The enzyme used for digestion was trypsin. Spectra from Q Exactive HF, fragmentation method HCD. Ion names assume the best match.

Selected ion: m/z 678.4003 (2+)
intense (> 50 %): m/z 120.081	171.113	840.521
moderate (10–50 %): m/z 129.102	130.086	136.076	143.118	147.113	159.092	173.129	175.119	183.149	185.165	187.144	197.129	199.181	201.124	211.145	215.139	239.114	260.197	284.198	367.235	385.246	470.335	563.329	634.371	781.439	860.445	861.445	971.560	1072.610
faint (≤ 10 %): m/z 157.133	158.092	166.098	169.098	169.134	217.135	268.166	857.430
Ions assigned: 147.113 y1, 260.197 y2, 470.335 y4, 840.521 y8, 971.560 y9, 1072.610 y10, 171.113 b2, 284.198 b3, 385.246 b4, 129.102 y1-H2O, 130.086 y1-NH3, 634.371 y12-NH3++, 367.235 b4-H2O, 143.118 a2, 169.098 int. PA, 183.149 int. PL-CO, 187.144 int. IT-CO, 197.129 int. IT-H2O, 211.145 int. PL, 215.139 int. IT
Candidate sequences:
  AVITMPATTPLLK: 0.99
Modified residues: none | Elemental formula: C62H110N14O17S | Theoretical neutral mass: 1354.7894 Da | Error: -2.5 ppm | Bond coverage: 7 of 12 | Neutral mass: 1354.786 Da | Stretches of unproven order: A1-V2, P6-T9, P10-L11